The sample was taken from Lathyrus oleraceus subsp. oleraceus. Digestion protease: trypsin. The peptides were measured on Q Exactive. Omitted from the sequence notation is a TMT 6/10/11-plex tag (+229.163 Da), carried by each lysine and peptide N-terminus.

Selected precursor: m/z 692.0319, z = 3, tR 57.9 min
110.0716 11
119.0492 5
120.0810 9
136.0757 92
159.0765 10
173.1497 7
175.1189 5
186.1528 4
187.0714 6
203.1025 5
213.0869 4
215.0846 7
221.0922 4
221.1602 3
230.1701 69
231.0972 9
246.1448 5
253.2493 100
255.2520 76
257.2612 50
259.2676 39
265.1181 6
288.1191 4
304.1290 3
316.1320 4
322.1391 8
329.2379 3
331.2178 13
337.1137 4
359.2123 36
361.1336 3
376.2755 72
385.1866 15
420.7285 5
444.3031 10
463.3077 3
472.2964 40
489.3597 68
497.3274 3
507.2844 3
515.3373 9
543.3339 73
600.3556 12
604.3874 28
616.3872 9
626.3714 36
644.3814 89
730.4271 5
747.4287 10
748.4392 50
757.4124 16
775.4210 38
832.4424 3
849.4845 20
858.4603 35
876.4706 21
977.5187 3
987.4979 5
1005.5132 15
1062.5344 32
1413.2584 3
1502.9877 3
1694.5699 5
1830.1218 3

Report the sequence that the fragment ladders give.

Precursor m/z 692.0319 at 3+ works out to 2073.074 Da neutral mass.

y-ion series, C-terminus onward, starting at 19.018 (water plus a proton):
y1 376.2755: +357.2577 = K(+229.16)
y2 489.3597: +113.0842 = L/I
y3 604.3874: +115.0277 = D
y5 748.4392: +144.0518 = a gap consistent with G + S
y6 849.4845: +101.0453 = T
What is left from the last y ion to MH+: 1224.60 = a stretch of undetermined residues

Reading from the N-terminal end, the b series starts at a proton (1.007):
b1 359.2123: +358.2050 = E with the terminal +229.16
b2 472.2964: +113.0841 = L/I
b3 543.3339: +71.0375 = A
b4 644.3814: +101.0475 = T
b5 775.4210: +131.0396 = M
b6 876.4706: +101.0496 = T
b7 1005.5132: +129.0426 = E
b8 1062.5344: +57.0212 = G

Joining the ladders at b 1062.5344 and y 849.4845: 163.07 = Y

From these steps alone: ELATMTEGYT[144.0518 Da]DLK. L = Leu or Ile.

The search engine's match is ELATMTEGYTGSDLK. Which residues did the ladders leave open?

144.0518 = GS (calculated 144.053)
Calculated mass 2073.071 Da; observed 2073.074 Da.

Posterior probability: 0.99
Peaks accounted for: {"136.0757": "imm Y", "644.3814": "b4", "543.3339": "b3", "376.2755": "y1", "230.1701": "intact tag", "489.3597": "y2", "748.4392": "y5", "472.2964": "b2", "775.4210": "b5", "359.2123": "b1", "626.3714": "b4-H2O", "858.4603": "b6-H2O", "1062.5344": "b8", "604.3874": "y3", "876.4706": "b6", "849.4845": "y6", "757.4124": "b5-H2O", "1005.5132": "b7", "331.2178": "a1", "747.4287": "a5", "444.3031": "a2", "159.0765": "int(TG)", "231.0972": "int(TE)", "616.3872": "a4", "515.3373": "a3", "322.1391": "int(GYT)", "265.1181": "int(YT)", "187.0714": "int(EG)", "730.4271": "y5-H2O", "987.4979": "b7-H2O", "203.1025": "int(TE-CO)", "288.1191": "int(TEG)", "221.0922": "int(GY)", "213.0869": "int(TE-H2O)", "361.1336": "int(TGSD)", "304.1290": "int(GYT-H2O)", "977.5187": "a7"}